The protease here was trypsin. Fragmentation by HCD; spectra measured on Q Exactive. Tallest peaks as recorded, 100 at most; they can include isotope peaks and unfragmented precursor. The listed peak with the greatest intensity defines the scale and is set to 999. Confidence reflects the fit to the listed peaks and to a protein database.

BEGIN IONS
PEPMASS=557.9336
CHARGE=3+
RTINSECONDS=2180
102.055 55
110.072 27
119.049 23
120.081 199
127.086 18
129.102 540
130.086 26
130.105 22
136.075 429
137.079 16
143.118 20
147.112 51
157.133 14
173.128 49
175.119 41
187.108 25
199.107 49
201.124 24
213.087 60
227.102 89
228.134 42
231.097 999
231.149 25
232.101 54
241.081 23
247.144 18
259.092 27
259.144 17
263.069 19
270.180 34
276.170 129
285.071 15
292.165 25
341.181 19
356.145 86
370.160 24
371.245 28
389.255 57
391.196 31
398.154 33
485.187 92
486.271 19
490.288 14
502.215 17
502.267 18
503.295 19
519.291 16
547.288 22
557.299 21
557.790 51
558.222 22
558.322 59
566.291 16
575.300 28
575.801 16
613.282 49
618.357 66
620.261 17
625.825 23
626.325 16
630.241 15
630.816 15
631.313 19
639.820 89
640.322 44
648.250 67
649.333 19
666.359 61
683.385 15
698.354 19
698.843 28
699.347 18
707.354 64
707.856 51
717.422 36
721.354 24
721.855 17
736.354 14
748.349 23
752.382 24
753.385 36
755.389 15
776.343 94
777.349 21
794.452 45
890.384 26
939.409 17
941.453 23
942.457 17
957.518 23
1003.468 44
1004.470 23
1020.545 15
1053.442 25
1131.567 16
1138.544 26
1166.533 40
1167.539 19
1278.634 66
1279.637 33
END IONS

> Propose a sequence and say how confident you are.
FKLNYKPEEEYPD 0.98

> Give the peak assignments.
y2 (231.097), b2 (276.170), b3 (389.255), b4 (503.295), b5 (666.359), b6 (794.452), b8 (1020.545), b9++ (575.300), b10 (1278.634), b10++ (639.820), b11++ (721.354), y2-H2O (213.087), b2-NH3 (259.144), b3-H2O (371.245), b4-NH3 (486.271), b5-NH3 (649.333), b8-NH3++ (502.267), b9-H2O++ (566.291), b10-H2O++ (630.816), b10-NH3++ (631.313), int. PE-CO (199.107), int. PE (227.102), int. LN (228.134), int. EE-H2O (241.081), int. EE (259.092), int. YK (292.165), int. PEE (356.145), int. LNY (391.196), int. PEEE (485.187), int. KLNY (519.291), int. PEEEY (648.250), immonium E (102.055), immonium F (120.081), immonium Y (136.075), immonium Y 13C (137.079), y2 13C (232.101), b9++ 13C (575.801), b10++ 13C (640.322), b11++ 13C (721.855), b10 13C (1279.637)

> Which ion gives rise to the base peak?
m/z 231.097 is assigned as y2, that is, the last 2 residues (PD), charge 1+.